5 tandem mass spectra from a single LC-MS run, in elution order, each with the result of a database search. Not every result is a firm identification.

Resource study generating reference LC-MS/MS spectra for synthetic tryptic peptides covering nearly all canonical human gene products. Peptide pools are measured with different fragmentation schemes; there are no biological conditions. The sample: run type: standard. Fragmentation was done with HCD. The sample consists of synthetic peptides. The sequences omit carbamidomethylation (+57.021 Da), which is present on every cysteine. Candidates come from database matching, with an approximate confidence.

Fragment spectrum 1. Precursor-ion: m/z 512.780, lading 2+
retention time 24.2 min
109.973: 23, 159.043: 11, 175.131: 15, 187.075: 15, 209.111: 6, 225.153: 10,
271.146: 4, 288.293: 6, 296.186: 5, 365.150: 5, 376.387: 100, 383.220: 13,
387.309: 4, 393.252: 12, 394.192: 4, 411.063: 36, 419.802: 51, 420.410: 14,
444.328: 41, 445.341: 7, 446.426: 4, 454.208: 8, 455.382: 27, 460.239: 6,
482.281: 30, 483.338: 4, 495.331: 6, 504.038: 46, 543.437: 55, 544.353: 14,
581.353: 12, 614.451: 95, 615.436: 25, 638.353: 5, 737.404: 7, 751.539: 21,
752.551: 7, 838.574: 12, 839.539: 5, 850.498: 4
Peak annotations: 187.075 [b2]
Leading candidate: DASHAVGVLR
Certainty: possible

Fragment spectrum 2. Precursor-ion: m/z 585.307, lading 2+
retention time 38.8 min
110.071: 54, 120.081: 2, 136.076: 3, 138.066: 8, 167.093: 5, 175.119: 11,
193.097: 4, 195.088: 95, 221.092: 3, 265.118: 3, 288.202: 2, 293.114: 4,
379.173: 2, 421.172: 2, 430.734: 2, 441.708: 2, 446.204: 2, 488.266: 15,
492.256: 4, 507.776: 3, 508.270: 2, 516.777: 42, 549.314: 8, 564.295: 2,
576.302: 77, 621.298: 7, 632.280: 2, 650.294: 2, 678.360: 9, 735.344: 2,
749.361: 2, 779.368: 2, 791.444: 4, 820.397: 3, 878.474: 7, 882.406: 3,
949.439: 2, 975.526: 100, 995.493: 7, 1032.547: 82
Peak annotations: 175.119 [y1] | 288.202 [y2] | 549.314 [y4] | 678.360 [y5] | 791.444 [y6] | 878.474 [y7] | 975.526 [y8] | 488.266 [y8^2] | 1032.547 [y9] | 516.777 [y9^2] | 195.088 [b2] | 379.173 [b4] | 492.256 [b5] | 621.298 [b6] | 735.344 [b7] | 882.406 [b8] | 441.708 [b8^2] | 995.493 [b9] | 430.734 [y7-H2O^2] | 507.776 [y9-H2O^2] | 167.093 [a2] | 576.302 [p-H2O^2] | 110.071 [imm(H)] | 120.081 [imm(F)]
Leading candidate: HGPSLENFLR
Certainty: confident
Mods: none; Molecular formula: C52H80N16O15

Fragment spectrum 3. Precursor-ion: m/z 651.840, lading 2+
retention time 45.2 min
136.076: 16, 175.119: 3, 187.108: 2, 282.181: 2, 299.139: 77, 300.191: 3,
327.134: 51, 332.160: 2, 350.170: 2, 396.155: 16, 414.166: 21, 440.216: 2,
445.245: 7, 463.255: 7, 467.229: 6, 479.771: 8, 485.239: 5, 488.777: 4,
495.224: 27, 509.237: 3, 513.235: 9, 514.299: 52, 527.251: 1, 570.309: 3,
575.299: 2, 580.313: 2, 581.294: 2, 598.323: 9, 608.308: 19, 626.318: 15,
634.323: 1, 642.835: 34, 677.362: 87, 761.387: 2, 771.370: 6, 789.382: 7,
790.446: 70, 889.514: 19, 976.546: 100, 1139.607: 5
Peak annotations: 175.119 [y1] | 514.299 [y4] | 677.362 [y5] | 790.446 [y6] | 889.514 [y7] | 976.546 [y8] | 488.777 [y8^2] | 1139.607 [y9] | 570.309 [y9^2] | 327.134 [b2] | 414.166 [b3] | 513.235 [b4] | 626.318 [b5] | 789.382 [b6] | 479.771 [y8-H2O^2] | 396.155 [b3-H2O] | 495.224 [b4-H2O] | 608.308 [b5-H2O] | 771.370 [b6-H2O] | 299.139 [a2] | 485.239 [a4] | 598.323 [a5] | 761.387 [a6] | 642.835 [p-H2O^2] | 187.108 [int SV] | 282.181 [int SVL-H2O] | 300.191 [int SVL] | 332.160 [int YSV-H2O] | 350.170 [int YSV] | 463.255 [int YSVL] | 136.076 [imm(Y)]
Leading candidate: YYSVLYPLER
Certainty: confident
Mods: none; Molecular formula: C63H91N13O17

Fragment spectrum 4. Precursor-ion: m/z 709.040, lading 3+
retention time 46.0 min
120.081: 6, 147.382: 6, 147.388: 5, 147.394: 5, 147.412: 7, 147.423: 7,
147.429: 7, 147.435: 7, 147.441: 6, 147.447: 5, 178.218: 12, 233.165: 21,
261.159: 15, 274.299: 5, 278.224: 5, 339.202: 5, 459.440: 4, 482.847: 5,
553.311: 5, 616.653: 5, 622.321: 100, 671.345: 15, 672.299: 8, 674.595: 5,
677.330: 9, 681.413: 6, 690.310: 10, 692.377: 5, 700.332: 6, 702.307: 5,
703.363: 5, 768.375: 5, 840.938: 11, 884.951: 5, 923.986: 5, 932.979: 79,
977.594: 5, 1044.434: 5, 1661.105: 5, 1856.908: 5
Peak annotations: 768.375 [y7] | 840.938 [y16^2] | 932.979 [y18^2] | 622.321 [y18^3] | 671.345 [y19^3] | 261.159 [b2] | 923.986 [y18-H2O^2] | 233.165 [a2] | 703.363 [p-NH3^3] | 120.081 [imm(F)]
Leading candidate: IFPSGNVTSVLELSSNPAHR
Certainty: possible

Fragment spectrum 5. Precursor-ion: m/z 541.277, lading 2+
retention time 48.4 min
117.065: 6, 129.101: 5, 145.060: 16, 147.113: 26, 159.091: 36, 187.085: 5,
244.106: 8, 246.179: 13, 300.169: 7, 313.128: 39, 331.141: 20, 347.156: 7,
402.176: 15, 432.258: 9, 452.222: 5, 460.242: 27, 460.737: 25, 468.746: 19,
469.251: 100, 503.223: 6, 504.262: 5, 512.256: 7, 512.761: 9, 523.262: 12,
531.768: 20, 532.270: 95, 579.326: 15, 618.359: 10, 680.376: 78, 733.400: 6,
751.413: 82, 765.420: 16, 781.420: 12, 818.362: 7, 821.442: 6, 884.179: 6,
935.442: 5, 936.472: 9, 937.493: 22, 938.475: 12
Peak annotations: 147.113 [y1] | 246.179 [y2] | 432.258 [y3] | 579.326 [y4] | 680.376 [y5] | 751.413 [y6] | 937.493 [y7] | 469.251 [y7^2] | 512.761 [y8^2] | 145.060 [b2] | 331.141 [b3] | 402.176 [b4] | 503.223 [b5] | 935.442 [b8] | 129.101 [y1-H2O] | 733.400 [y6-H2O] | 460.242 [y7-H2O^2] | 460.737 [y7-NH3^2] | 504.262 [y8-NH3^2] | 313.128 [b3-H2O] | 818.362 [b7-H2O] | 117.065 [a2] | 532.270 [p-H2O^2] | 159.091 [imm(W)]
Leading candidate: GSWATFWVK
Certainty: confident
Mods: none; Molecular formula: C54H72N12O12